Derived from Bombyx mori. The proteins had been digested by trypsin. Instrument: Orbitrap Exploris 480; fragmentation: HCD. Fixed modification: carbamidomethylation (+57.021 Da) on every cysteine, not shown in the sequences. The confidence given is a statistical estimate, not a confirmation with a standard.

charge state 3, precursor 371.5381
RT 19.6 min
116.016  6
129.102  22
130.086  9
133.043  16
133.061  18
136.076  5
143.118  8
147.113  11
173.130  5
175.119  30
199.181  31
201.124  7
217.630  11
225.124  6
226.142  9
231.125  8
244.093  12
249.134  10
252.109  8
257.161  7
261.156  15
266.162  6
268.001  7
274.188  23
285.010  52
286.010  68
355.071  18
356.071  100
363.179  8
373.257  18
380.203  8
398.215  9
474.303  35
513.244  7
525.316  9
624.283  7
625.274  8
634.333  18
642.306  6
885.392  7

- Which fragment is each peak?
    175.119 y1
  274.188 y2
  373.257 y3
  474.303 y4
  634.333 y5
  266.162 b2
  380.203 b3
  257.161 y2-NH3
  249.134 b2-NH3
  363.179 b3-NH3
  133.043 imm. C(cam)

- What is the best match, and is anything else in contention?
  #1 KHNVCTVVR - 99%

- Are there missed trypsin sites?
  Missed cleavage count: 1; located after K1.

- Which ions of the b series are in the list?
  b2 and b3.

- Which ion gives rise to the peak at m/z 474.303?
  The ion y4 gives the peak at m/z 474.303; it corresponds to the last 4 residues (TVVR), charge 1+.